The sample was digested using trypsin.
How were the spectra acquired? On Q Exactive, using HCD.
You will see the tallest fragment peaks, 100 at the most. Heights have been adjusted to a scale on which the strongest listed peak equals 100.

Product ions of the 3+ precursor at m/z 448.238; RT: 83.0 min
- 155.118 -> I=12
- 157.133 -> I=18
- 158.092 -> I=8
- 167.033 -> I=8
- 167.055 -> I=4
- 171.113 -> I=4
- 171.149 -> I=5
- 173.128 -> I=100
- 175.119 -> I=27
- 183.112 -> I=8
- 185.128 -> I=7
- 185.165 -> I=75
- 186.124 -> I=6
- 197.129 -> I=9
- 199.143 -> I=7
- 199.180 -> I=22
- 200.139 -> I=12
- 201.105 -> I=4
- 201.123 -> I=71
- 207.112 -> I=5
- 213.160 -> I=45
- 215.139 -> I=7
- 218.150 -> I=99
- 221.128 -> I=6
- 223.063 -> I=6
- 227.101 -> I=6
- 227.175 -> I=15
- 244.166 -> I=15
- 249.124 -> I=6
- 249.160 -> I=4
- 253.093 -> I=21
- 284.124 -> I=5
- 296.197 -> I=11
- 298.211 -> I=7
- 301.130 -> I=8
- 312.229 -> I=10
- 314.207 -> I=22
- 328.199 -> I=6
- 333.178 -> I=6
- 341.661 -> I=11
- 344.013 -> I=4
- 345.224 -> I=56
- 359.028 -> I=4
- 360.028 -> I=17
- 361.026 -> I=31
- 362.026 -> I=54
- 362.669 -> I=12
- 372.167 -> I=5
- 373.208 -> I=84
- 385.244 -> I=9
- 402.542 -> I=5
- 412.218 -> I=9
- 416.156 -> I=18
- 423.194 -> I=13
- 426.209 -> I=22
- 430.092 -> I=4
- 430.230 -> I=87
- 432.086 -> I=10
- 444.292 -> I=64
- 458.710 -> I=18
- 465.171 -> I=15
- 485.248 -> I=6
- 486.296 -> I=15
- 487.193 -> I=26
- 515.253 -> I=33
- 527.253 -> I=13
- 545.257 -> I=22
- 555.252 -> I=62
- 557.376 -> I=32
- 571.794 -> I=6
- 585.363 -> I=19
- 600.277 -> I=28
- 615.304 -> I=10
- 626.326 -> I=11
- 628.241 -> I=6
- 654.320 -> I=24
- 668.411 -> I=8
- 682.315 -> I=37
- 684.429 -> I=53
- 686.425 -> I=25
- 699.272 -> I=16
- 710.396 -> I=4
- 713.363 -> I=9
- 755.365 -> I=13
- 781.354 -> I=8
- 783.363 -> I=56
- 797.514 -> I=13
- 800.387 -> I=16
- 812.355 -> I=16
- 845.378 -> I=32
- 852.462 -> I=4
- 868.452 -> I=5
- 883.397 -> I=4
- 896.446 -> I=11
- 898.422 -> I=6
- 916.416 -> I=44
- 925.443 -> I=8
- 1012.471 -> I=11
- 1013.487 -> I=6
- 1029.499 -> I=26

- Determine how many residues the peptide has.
  The peptide has 12 residues.

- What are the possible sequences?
  LSILAYHDPDAK
Confidence: 99%

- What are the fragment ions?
  173.128 (a2) | 183.112 (b2-H2O) | 200.139 (y2-H2O) | 201.123 (b2) | 218.150 (y2) | 284.124 (int. PDA) | 296.197 (b3-H2O) | 298.211 (int. ILA) | 314.207 (b3) | 333.178 (y3) | 341.661 (y6^2) | 372.167 (int. AYH) | 385.244 (int. SILA) | 412.218 (y4-H2O) | 416.156 (int. YHD) | 423.194 (y7^2) | 430.230 (y4) | 458.710 (y8^2) | 465.171 (int. HDPD) | 485.248 (int. LAYH) | 487.193 (int. AYHD) | 515.253 (y9^2) | 545.257 (y5) | 571.794 (y10^2) | 682.315 (y6) | 845.378 (y7) | 916.416 (y8) | 1012.471 (y9-NH3) | 1029.499 (y9)

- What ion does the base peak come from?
  The ion a2 gives the peak at m/z 173.128; it corresponds to the first 2 residues (LS), charge 1+, minus CO.

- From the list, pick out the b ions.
  b2 and b3.